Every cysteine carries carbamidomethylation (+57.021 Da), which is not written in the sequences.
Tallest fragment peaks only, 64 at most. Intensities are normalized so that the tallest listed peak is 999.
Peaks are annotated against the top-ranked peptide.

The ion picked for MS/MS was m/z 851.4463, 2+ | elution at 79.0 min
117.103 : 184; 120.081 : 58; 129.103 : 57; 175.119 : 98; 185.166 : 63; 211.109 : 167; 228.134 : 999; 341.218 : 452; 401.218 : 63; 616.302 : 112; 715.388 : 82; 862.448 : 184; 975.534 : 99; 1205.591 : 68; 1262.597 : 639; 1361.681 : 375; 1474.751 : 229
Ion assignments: 228.134 -> b2; 1262.597 -> y11; 341.218 -> b3; 1361.681 -> y12; 1474.751 -> y13; 862.448 -> y7; 211.109 -> b2-17; 616.302 -> y5; 975.534 -> y8; 175.119 -> y1; 715.388 -> y6; 1205.591 -> y10; 401.218 -> y3; 120.081 -> Imm-F
Interpretation: VQLVGDDLFVTNPER (99%)
Modified residues: none
Elemental formula: C75H120N20O25
Matched intensity: 92%
Order not fixed by the main ion series: V1-Q2, T11-N12, P13-E14

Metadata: This one is from Microbacterium sp. The sample: strain: HG3. Cleaved with trypsin. The mass spectrometer used for acquisition was Q Exactive HF.